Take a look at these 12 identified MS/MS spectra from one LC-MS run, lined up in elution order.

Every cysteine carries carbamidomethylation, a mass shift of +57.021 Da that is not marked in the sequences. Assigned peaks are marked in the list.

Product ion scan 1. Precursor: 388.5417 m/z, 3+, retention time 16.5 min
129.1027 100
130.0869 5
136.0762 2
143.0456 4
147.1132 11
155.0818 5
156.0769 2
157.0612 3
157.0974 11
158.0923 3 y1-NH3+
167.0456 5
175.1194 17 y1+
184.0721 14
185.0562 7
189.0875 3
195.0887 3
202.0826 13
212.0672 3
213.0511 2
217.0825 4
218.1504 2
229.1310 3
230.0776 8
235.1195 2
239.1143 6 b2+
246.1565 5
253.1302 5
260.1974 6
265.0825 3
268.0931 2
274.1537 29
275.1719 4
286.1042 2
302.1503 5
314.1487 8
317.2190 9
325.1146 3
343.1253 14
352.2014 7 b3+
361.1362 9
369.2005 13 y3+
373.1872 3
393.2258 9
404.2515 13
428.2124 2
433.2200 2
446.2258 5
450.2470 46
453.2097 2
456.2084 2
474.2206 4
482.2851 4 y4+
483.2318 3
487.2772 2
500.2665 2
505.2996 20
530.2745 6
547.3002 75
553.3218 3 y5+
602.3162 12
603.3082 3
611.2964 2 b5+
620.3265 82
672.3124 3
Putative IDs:
1. THLMQAIGHR (90%)
Apparently also in the isolation window: GVDTSGLK (2+), giving y1+ 147.1132, b2+ 157.0974, y2+ 260.1974, y3+ 317.2190, y4+ 404.2515, y5+ 505.2996, y6+ 620.3265

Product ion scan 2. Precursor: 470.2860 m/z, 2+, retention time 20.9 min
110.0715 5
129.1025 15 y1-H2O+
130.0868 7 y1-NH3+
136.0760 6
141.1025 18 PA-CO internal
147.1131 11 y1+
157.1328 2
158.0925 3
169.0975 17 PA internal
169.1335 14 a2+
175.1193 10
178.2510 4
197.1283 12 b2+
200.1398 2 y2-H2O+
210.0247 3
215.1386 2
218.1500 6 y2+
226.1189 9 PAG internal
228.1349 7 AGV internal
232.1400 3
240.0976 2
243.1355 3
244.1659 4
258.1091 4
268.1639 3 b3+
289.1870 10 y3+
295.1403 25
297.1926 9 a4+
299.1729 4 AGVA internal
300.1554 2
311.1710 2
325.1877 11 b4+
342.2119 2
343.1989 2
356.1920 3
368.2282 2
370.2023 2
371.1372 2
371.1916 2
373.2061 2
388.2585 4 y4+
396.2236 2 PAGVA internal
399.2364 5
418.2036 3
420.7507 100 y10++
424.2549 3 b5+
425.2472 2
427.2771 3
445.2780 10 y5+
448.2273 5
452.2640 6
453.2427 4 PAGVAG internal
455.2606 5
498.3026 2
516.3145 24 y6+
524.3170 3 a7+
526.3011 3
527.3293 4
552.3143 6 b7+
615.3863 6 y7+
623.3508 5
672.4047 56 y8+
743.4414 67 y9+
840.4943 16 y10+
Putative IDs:
1. VPAGVAGVAAK (99%)

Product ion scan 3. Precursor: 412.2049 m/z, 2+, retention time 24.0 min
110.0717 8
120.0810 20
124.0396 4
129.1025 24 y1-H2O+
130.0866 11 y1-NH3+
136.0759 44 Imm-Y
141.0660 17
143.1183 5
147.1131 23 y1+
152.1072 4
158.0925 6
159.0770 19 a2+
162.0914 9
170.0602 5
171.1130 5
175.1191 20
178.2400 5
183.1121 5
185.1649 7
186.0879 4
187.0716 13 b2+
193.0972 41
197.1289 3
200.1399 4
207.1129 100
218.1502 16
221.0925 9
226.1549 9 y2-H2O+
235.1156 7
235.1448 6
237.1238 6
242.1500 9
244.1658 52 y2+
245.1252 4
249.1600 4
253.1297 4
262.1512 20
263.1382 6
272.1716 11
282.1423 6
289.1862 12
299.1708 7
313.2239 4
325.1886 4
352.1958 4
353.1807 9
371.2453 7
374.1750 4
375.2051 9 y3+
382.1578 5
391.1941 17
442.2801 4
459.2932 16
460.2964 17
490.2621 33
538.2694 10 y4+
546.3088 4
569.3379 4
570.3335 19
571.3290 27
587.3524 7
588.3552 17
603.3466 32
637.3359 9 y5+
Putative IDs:
1. GEVYMPK (99%)

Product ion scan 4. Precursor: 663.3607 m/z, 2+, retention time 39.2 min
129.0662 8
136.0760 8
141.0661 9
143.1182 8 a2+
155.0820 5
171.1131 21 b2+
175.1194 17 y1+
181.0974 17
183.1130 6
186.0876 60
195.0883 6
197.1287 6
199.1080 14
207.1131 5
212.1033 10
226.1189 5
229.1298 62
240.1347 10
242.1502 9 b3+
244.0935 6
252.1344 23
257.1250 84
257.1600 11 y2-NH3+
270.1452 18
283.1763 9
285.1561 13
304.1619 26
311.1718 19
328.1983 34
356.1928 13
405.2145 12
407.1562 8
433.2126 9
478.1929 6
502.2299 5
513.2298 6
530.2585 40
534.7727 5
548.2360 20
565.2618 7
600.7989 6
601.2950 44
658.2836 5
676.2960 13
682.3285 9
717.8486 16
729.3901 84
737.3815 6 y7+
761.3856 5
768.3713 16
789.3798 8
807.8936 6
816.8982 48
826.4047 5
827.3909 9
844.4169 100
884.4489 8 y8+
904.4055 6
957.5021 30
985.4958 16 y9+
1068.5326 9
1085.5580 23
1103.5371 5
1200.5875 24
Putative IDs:
1. VAAVTFTSSSTVR (90%)
Apparently also in the isolation window: AGGAVPTAYDQIDKAPEER (3+), giving b2+ 129.0662, b3+ 186.0876, b4+ 257.1250, y2+ 304.1619, b5+ 356.1928, y4+ 530.2585, y5+ 601.2950, y6+ 729.3901, y7+ 844.4169, y8+ 957.5021, y9+ 1085.5580, y10+ 1200.5875

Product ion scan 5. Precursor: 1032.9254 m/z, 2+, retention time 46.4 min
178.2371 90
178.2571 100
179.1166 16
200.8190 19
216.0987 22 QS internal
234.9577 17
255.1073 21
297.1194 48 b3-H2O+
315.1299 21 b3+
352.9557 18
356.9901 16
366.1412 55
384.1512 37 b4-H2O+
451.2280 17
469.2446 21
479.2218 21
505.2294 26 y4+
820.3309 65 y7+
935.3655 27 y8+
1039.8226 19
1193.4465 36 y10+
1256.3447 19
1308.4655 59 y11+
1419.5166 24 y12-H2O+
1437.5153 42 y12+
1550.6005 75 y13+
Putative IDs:
1. EGQSILEDEEDGEENDEK (90%)

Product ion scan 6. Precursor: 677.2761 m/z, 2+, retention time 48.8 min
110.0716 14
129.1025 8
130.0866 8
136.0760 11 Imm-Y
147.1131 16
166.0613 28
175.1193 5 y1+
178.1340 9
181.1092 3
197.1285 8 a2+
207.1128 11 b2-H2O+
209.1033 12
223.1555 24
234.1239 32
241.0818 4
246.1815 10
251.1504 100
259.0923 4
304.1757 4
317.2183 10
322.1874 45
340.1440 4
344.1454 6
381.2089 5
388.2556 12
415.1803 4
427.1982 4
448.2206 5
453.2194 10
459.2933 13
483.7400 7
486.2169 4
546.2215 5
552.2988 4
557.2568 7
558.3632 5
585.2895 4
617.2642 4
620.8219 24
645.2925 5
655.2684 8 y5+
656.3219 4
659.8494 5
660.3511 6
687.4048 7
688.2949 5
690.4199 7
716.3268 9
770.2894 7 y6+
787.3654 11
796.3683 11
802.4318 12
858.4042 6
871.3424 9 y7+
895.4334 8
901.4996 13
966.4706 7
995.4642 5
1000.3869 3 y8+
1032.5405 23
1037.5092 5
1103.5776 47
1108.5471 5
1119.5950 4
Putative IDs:
1. (-17.03)-QIEETDSDYDR (90%)

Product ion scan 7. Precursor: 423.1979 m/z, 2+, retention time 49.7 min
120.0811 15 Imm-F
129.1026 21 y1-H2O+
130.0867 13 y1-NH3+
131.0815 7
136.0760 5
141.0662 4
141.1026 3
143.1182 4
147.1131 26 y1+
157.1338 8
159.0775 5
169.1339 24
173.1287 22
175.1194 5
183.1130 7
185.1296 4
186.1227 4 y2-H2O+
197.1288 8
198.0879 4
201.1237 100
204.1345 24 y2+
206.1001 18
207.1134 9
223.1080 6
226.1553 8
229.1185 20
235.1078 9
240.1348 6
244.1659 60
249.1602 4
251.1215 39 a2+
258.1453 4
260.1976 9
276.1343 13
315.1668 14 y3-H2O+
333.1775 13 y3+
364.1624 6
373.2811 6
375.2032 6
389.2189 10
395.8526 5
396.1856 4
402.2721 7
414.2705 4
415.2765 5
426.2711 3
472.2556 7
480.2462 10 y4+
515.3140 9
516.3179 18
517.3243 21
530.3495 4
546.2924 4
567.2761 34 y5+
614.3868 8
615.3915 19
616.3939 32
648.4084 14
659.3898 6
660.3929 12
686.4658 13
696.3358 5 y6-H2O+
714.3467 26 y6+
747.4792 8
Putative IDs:
1. MFSFEGK (99%)

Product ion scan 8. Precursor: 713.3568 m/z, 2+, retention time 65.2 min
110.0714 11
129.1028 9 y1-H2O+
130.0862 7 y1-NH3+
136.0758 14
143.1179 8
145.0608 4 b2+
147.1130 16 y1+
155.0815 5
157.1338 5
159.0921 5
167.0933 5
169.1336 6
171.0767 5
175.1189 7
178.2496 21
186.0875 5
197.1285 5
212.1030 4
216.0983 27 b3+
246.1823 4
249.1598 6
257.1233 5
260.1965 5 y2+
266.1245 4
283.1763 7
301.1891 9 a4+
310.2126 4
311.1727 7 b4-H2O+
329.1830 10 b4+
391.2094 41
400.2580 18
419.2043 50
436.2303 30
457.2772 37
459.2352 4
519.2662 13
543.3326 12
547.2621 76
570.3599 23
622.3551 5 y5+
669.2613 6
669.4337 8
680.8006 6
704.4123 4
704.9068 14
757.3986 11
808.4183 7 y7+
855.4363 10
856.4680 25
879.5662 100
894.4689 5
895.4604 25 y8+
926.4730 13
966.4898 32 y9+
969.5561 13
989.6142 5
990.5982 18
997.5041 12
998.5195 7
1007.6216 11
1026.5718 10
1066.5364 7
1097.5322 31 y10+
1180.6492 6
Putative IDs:
1. SGAIMASADNFTIK (99%)

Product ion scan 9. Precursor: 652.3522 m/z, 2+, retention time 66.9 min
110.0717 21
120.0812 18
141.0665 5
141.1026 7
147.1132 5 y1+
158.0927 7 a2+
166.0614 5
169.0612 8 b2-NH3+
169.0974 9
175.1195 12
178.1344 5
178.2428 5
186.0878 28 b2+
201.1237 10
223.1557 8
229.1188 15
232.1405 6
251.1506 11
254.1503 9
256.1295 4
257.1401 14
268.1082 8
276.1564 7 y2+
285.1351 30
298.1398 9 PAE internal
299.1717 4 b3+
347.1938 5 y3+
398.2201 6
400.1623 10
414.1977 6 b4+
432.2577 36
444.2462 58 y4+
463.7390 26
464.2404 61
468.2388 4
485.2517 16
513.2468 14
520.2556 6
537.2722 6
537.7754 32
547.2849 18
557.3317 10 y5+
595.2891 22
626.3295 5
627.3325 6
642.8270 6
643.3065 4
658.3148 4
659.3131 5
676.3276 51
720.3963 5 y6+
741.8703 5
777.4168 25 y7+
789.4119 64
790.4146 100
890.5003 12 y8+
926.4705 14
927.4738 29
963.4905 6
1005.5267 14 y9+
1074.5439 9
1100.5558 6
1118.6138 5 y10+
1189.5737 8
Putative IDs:
1. ANLDLGYLPAEK (99%)

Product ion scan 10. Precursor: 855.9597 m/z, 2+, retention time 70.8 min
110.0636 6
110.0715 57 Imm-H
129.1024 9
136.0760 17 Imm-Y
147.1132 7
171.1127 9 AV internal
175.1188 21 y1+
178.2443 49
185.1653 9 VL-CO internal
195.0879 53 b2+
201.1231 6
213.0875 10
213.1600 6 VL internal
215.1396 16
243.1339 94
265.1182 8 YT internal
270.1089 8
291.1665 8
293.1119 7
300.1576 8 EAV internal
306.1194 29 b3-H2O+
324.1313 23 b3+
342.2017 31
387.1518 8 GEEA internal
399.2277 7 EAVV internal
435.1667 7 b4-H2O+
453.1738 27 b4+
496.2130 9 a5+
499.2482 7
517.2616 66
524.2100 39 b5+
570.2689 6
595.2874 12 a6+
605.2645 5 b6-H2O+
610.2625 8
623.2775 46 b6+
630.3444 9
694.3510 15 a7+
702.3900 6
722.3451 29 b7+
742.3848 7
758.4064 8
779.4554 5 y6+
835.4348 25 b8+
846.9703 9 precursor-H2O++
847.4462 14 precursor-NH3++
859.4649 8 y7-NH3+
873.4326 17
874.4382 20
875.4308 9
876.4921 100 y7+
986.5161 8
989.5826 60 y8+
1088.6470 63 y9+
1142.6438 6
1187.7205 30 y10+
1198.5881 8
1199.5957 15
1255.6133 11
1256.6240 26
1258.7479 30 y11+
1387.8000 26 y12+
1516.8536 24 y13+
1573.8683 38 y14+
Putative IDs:
1. HGEEAVVLPYTNIIR (99%)
Apparently also in the isolation window: IEVIGPDIDQIPEGSK (2+), giving y1+ 147.1132, b2+ 243.1339, y3+ 291.1665, b3+ 342.2017, y5+ 517.2616, y6+ 630.3444, y7+ 758.4064, y8+ 873.4326, y9+ 986.5161, y12+ 1255.6133

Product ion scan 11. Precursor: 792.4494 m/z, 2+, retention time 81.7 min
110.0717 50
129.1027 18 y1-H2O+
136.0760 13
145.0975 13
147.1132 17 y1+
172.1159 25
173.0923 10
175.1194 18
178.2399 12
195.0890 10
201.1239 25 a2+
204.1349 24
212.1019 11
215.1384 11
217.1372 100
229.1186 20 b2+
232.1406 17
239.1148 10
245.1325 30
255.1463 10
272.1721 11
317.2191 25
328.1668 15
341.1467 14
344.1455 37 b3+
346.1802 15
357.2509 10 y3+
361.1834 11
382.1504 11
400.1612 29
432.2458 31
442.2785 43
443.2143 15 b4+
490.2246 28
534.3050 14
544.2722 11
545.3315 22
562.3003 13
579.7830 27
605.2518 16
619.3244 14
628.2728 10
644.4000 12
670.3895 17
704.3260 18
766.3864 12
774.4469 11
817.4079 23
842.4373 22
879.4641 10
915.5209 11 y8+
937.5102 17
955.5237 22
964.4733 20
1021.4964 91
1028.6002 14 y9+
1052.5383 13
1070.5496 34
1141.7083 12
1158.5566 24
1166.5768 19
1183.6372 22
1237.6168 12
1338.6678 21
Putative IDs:
1. DIDVLLDSDIKPIK (90%)

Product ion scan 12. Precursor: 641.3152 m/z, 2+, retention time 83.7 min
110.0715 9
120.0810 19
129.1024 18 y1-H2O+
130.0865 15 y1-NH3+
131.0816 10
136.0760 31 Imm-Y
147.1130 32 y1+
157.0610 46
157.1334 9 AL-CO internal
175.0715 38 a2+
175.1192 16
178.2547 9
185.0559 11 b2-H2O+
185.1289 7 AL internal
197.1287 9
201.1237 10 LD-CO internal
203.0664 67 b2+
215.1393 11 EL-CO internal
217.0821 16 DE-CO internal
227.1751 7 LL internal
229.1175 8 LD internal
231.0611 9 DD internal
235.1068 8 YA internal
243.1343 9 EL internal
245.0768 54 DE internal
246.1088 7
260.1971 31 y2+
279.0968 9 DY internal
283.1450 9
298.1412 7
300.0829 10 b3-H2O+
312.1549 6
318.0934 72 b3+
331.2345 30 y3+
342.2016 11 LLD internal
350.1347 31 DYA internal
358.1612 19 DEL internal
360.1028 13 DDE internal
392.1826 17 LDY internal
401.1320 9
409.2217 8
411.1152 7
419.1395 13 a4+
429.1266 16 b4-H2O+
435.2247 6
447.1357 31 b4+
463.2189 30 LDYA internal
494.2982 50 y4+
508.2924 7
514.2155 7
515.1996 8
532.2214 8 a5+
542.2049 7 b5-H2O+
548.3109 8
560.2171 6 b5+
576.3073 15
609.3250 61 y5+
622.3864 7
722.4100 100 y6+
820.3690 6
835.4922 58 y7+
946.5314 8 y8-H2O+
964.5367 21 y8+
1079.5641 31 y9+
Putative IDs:
1. SDDELLDYALK (99%)

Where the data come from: Taxon: Moorella thermoacetica ATCC 39073. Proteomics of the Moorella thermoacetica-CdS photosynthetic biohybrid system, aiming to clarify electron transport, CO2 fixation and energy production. Recorded for this sample: strain: ATCC 39073. Protease for the digest: trypsin. MS/MS on Orbitrap Fusion Lumos, fragmentation by HCD.